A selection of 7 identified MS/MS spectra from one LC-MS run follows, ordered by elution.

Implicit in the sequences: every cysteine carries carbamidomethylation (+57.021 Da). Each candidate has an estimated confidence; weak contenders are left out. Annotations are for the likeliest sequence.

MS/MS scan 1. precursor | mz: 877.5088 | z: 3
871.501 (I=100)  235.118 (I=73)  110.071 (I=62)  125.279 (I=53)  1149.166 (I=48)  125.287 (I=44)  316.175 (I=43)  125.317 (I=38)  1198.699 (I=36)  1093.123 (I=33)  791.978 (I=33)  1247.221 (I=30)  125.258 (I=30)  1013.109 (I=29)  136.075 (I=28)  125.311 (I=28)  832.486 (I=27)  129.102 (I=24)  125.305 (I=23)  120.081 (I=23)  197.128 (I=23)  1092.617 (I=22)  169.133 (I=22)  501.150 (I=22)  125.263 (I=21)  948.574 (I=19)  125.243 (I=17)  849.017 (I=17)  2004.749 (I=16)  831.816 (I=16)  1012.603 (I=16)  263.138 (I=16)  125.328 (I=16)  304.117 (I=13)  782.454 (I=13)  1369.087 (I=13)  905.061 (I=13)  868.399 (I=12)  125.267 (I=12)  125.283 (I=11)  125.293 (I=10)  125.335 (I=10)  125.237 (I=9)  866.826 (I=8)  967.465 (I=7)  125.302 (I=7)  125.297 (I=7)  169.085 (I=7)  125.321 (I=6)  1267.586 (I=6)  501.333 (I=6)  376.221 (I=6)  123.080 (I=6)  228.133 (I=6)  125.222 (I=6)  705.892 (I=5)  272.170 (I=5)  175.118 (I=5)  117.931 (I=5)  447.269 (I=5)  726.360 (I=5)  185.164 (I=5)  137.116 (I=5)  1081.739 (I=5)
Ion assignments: 175.118 = y1, 272.170 = y2, 782.454 = y7, 791.978 = y14++, 905.061 = y16++, 948.574 = y17++, 1012.603 = y18++, 1092.617 = y19++, 1149.166 = y20++, 1198.699 = y21++, 1247.221 = y22++, 831.816 = y22+++, 235.118 = b2, 447.269 = b4, 316.175 = b3-H2O, 1093.123 = b20-H2O++, 871.501 = precursor-H2O+++, 169.133 = PV-CO internal, 197.128 = PV internal, 228.133 = VQ internal, 110.071 = immonium H, 1013.109 = y18++ isotope
Interpretation: HPVLCQSLLPILVQHITGPVRPR
Confidence in the match: 0.99
Alternatives: none close
Share of listed intensity explained: 51% | From protein: Myb-binding protein 1A (MYBBP1A, Q9BQG0)

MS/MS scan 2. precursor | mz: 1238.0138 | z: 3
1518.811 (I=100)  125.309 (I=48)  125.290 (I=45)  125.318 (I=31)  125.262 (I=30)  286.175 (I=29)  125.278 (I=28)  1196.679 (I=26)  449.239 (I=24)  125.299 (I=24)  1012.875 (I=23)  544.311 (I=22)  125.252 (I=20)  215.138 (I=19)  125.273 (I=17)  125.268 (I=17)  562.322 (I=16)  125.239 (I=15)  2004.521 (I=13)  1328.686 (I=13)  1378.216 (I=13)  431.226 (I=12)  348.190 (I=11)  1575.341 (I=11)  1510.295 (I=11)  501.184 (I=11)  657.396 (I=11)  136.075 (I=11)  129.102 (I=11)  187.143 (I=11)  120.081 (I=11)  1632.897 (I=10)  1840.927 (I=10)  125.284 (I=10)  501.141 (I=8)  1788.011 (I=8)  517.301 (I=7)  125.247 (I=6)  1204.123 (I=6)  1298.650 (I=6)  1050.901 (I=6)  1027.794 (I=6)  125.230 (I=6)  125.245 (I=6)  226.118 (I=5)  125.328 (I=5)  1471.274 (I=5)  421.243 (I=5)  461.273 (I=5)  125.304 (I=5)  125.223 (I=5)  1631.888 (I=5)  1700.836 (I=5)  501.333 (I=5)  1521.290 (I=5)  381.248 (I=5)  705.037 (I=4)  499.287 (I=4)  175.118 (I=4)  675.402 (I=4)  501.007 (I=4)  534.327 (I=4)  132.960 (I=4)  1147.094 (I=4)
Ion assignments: 175.118 = y1, 1196.679 = y11, 1328.686 = y23++, 1378.216 = y24++, 1518.811 = y27++, 1575.341 = y28++, 1631.888 = y29++, 215.138 = b2, 286.175 = b3, 449.239 = b4, 562.322 = b5, 675.402 = b6, 1510.295 = y27-NH3++, 431.226 = b4-H2O, 544.311 = b5-H2O, 657.396 = b6-H2O, 187.143 = a2, 421.243 = a4, 534.327 = a5, 348.190 = LAY internal, 381.248 = PAIV internal, 461.273 = LAYL internal, 136.075 = immonium Y
Interpretation: TLAYLLPAIVHINHQPYLERGDGPICLVLAPTR at M+1
Confidence in the match: 0.90
Alternatives: none close
Share of listed intensity explained: 43% | From protein: Probable ATP-dependent RNA helicase DDX17 (DDX17, Q92841)

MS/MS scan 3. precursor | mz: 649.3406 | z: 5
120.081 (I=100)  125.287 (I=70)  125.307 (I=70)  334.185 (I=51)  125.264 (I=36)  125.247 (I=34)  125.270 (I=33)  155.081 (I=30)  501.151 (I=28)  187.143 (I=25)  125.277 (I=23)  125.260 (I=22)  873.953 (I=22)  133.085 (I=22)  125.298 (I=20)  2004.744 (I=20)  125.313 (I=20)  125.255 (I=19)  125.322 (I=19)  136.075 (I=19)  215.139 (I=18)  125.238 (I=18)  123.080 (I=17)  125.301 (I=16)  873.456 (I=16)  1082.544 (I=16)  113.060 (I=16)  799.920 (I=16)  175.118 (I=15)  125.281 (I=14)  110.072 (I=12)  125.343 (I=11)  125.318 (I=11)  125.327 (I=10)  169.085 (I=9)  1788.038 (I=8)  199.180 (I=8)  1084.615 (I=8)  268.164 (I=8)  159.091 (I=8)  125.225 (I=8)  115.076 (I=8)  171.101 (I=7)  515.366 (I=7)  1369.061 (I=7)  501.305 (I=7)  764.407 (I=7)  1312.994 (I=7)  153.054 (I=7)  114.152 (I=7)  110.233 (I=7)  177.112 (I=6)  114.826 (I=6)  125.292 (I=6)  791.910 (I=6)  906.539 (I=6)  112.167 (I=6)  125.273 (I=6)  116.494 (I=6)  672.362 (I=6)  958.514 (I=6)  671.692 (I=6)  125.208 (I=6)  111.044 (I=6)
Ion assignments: 175.118 = y1, 515.366 = y4, 906.539 = y7, 799.920 = y13++, 873.456 = y14++, 958.514 = y16++, 671.692 = y17+++, 1082.544 = b9, 764.407 = b7-H2O, 268.164 = PGI internal, 110.072 = immonium H, 120.081 = immonium F, 136.075 = immonium Y, 159.091 = immonium W, 873.953 = y14++ isotope
Interpretation: EAALHIFWNFPGIFGNQQQHYLDVIKR at M+1
Confidence in the match: 0.90
Alternatives: none close
Share of listed intensity explained: 24% | From protein: Importin-5 (IPO5, O00410)

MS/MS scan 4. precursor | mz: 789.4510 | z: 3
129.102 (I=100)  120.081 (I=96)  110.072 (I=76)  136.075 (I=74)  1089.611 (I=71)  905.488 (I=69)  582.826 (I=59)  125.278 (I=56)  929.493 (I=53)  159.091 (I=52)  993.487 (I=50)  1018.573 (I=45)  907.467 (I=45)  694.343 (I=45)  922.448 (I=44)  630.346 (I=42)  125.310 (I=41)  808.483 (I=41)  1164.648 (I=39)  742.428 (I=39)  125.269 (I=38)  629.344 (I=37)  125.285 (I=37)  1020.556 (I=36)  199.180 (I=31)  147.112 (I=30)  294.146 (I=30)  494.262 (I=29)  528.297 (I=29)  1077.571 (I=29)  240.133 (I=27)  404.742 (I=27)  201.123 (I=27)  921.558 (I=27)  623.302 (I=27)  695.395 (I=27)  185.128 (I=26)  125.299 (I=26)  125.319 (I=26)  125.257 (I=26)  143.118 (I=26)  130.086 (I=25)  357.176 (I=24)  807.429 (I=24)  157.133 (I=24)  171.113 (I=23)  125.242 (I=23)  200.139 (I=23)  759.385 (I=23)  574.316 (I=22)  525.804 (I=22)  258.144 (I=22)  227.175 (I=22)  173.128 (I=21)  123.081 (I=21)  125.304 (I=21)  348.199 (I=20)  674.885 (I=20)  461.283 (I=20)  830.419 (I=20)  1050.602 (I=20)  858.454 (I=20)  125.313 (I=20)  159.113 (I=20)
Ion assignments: 147.112 = y1, 528.297 = y4, 629.344 = y5, 742.428 = y6, 905.488 = y7, 1018.573 = y8, 1089.611 = y9, 695.395 = b6, 348.199 = b6++, 808.483 = b7, 404.742 = b7++, 921.558 = b8, 461.283 = b8++, 1050.602 = b9, 525.804 = b9++, 1164.648 = b10, 582.826 = b10++, 674.885 = b12++, 129.102 = y1-H2O, 130.086 = y1-NH3, 574.316 = b10-NH3++, 357.176 = LEN internal, 110.072 = immonium H, 136.075 = immonium Y
Interpretation: KRPNQALLENIALYLTHMLK
Confidence in the match: 0.99
Alternatives: none close
Share of listed intensity explained: 43% | From protein: Cysteine--tRNA ligase, cytoplasmic (CARS1, P49589)
Probably mixed in: LKGYTSWAIGLSVADLAESIM(ox)K, charge 3, m/z 790.42; its peaks: 294.146 = y2, 494.262 = y4, 623.302 = y5, 694.343 = y6, 807.429 = y7, 907.467 = b8, 922.448 = y8, 993.487 = y9, 1077.571 = b10

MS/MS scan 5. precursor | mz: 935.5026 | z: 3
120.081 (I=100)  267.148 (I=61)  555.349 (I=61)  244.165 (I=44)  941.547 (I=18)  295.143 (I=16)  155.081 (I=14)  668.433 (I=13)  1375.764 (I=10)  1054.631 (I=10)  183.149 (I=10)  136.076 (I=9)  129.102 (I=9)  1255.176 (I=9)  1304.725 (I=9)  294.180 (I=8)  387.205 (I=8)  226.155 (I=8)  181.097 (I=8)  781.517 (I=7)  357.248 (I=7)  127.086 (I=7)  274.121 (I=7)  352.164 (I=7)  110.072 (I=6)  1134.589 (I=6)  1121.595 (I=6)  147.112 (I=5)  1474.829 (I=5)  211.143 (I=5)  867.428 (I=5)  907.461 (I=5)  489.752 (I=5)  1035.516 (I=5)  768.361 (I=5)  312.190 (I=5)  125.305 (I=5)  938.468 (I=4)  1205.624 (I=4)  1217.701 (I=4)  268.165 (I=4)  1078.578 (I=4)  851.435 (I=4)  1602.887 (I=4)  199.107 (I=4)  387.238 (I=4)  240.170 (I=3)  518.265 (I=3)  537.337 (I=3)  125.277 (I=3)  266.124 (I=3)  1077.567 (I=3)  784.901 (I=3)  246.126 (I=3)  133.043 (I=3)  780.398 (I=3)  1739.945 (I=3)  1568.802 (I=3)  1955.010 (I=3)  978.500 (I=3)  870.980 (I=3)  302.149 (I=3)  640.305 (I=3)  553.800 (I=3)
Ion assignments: 147.112 = y1, 244.165 = y2, 357.248 = y3, 555.349 = y5, 668.433 = y6, 781.517 = y7, 941.547 = y8, 1054.631 = y9, 1217.701 = y10, 1304.725 = y11, 1375.764 = y12, 1474.829 = y13, 1602.887 = y14, 1739.945 = y15, 1121.595 = y20++, 1255.176 = y23++, 295.143 = b2, 352.164 = b3, 129.102 = y1-H2O, 226.155 = y2-H2O, 537.337 = y5-H2O, 784.901 = b15-H2O++, 267.148 = a2, 127.086 = GP-CO internal, 155.081 = GP internal, 181.097 = PT-H2O internal, 183.149 = PL-CO internal, 199.107 = PT internal, 211.143 = PL internal, 246.126 = LC-CO internal, 266.124 = HQ internal, 268.165 = GPL internal, 274.121 = LC internal, 294.180 = LPT-H2O internal, 302.149 = FGP internal, 312.190 = LPT internal, 387.205 = LCL internal, 110.072 = immonium H, 120.081 = immonium F, 133.043 = immonium C(cam), 136.076 = immonium Y
Interpretation: FFGPLSSNTLHQVASYLCLLPTLPK at M+1
Confidence in the match: 0.90
Alternatives: none close
Share of listed intensity explained: 85% | From protein: RNA helicase aquarius (AQR, O60306)

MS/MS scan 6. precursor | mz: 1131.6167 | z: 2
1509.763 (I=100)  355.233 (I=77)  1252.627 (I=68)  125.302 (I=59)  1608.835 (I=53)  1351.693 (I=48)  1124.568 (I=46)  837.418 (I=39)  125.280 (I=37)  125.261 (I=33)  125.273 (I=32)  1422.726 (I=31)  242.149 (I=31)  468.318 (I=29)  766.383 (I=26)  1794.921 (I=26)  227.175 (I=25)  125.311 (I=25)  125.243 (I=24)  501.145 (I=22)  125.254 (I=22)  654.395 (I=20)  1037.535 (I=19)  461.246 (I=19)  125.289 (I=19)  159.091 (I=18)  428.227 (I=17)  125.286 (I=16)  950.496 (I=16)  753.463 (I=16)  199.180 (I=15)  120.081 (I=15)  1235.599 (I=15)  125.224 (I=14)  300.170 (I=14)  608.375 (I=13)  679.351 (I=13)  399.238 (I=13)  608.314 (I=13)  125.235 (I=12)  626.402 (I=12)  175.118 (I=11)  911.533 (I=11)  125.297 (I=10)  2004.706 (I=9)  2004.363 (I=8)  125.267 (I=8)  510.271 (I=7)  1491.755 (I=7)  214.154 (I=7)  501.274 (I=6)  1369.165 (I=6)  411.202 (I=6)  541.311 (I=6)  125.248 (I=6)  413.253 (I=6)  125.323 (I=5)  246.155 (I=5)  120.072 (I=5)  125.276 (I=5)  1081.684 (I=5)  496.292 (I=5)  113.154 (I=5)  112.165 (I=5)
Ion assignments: 175.118 = y1, 246.155 = y2, 461.246 = y4, 608.314 = y5, 679.351 = y6, 766.383 = y7, 837.418 = y8, 950.496 = y9, 1037.535 = y10, 1124.568 = y11, 1252.627 = y12, 1351.693 = y13, 1422.726 = y14, 1509.763 = y15, 1608.835 = y16, 1794.921 = y17, 227.175 = b2, 355.233 = b3, 468.318 = b4, 654.395 = b5, 753.463 = b6, 911.533 = b8, 510.271 = y10-H2O++, 1235.599 = y12-NH3, 1491.755 = y15-H2O, 199.180 = a2, 626.402 = a5, 214.154 = LQ-CO internal, 242.149 = LQ internal, 300.170 = LW internal, 399.238 = LWV internal, 428.227 = QLW internal, 541.311 = LQLW internal, 120.081 = immonium F, 159.091 = immonium W
Interpretation: LLQLWVSAVQSSIASAFSQAR
Confidence in the match: 0.99
Alternatives: none close
Share of listed intensity explained: 68% | From protein: Arf-GAP with coiled-coil, ANK repeat and PH domain-containing protein 1 (ACAP1, Q15027)

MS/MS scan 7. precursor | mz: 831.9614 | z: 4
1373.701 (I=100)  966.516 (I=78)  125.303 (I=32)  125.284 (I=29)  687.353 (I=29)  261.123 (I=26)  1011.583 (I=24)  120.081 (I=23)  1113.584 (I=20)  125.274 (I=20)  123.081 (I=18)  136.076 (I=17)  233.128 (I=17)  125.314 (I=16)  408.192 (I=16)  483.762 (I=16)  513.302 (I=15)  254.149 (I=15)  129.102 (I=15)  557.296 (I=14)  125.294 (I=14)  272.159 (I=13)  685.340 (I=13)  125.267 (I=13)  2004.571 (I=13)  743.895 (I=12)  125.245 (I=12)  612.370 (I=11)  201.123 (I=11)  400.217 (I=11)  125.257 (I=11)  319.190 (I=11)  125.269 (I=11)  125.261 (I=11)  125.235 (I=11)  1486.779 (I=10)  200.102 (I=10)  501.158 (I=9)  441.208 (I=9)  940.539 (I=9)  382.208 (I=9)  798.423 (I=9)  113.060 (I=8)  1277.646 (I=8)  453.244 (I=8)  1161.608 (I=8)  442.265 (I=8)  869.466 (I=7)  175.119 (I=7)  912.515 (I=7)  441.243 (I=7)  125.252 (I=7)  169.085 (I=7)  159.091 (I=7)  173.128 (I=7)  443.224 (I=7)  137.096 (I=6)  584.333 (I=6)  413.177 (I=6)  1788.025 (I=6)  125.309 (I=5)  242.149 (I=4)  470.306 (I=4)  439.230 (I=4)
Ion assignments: 175.119 = y1, 685.340 = y5, 798.423 = y6, 869.466 = y7, 966.516 = y8, 483.762 = y8++, 1113.584 = y9, 557.296 = y9++, 1373.701 = y11, 687.353 = y11++, 1486.779 = y12, 743.895 = y12++, 442.265 = b4, 513.302 = b5, 612.370 = b6, 940.539 = b10, 1011.583 = b11, 173.128 = SL-CO internal, 200.102 = AQ internal, 201.123 = SL internal, 233.128 = PY-CO internal, 242.149 = ALG internal, 254.149 = SAL-H2O internal, 261.123 = PY internal, 272.159 = SAL internal, 400.217 = QASL internal, 408.192 = PYF internal, 120.081 = immonium F, 136.076 = immonium Y
Interpretation: AKELAVSALGAIATAAQASLLPYFPAIMEHLR at M+1
Confidence in the match: 0.90
Alternatives: none close
Share of listed intensity explained: 60% | From protein: Importin-4 (IPO4, Q8TEX9)

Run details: The sample was obtained from Homo sapiens. Experimental condition: material: Burkitt lymphoma cells; extract: phosphotyrosine enrichment; method: Q Exactive LC-MS/MS. Protease for the digest: trypsin. The experiment used HCD for fragmentation.